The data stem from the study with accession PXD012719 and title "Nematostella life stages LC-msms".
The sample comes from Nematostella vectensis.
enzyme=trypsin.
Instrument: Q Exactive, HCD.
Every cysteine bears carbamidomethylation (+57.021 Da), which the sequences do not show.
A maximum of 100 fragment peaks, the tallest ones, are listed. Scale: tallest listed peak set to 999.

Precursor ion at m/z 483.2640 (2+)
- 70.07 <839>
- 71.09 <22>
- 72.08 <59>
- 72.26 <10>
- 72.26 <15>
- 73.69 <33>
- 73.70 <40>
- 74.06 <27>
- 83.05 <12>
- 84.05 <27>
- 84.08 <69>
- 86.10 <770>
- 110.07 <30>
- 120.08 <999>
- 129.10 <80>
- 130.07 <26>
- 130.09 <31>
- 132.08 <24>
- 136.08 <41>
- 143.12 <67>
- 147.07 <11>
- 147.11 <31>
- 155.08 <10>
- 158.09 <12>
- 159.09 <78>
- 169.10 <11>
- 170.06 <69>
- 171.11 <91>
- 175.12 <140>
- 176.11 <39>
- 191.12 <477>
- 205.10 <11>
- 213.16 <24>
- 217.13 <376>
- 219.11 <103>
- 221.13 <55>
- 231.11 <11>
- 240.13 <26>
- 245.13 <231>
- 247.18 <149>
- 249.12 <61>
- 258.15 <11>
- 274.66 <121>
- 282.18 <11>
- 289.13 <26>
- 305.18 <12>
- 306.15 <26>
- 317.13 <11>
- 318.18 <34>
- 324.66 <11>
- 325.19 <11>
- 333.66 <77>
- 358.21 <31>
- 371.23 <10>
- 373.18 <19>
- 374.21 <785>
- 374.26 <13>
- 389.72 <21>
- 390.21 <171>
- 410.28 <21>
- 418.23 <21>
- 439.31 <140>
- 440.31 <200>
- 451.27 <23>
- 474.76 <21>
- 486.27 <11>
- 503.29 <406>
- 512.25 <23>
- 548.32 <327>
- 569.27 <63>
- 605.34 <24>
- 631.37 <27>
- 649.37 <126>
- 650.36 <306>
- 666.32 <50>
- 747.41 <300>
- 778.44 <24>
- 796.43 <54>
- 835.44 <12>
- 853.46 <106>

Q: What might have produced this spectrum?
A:
- AFPFLSQR (almost certain)

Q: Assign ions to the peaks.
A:
- 120.08: imm(F)
- 70.07: imm(P)
- 374.21: y6++
- 86.10: imm(L/I)
- 191.12: a2
- 503.29: y4
- 217.13: int. FP-CO
- 650.36: y5
- 747.41: y6
- 245.13: int. FP
- 390.21: y3
- 175.12: y1
- 219.11: b2
- 358.21: int. PFL
- 84.05: imm(Q-NH3)
- 373.18: y3-NH3
- 158.09: y1-NH3
- 486.27: y4-NH3

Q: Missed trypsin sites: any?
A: There are none.

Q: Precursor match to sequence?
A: That is an error of +0.4 ppm, since the calculated m/z is 483.2638.

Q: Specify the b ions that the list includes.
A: b2.